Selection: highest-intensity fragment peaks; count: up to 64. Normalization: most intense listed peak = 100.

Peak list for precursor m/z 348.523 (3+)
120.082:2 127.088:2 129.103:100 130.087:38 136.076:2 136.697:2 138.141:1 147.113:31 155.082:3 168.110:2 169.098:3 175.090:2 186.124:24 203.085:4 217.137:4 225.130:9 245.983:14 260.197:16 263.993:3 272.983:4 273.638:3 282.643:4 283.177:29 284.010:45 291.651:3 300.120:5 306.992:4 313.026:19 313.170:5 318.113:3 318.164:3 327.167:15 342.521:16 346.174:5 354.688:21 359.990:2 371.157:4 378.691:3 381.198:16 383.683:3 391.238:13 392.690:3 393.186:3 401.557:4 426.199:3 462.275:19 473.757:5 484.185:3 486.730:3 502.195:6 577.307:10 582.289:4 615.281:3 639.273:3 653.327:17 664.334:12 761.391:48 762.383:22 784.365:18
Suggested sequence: PGKPSDAMLK
Certainty: almost certain, 99%
Other candidates: none in contention
Modified residues: none
Calculated mass: 1042.5481 Da
Species: Homo sapiens
What each peak is:
y1-H2O: 129.10
y7: 761.39
y1-NH3: 130.09
y1: 147.11
b3: 283.18
internal GK: 186.12
y4: 462.28
b8: 784.37
b7: 653.33
y2: 260.20
precursor-H2O^3: 342.52
y7^2: 381.20
b7^2: 327.17
y3: 391.24
y6: 664.33
y5: 577.31
b5-H2O^2: 225.13
internal PSDAM: 502.20
y9^2: 473.76
internal PSD: 300.12
internal PSDA: 371.16
internal AM: 203.09
b6: 582.29
b6-H2O^2: 282.64
b8^2: 392.69
b6^2: 291.65
internal DAM: 318.11
b8-H2O^2: 383.68
internal PSDAML: 615.28
b7-H2O^2: 318.16
b2: 155.08
internal AM-CO: 175.09
a2: 127.09

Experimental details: organism=Homo sapiens. How were the ions fragmented? By HCD.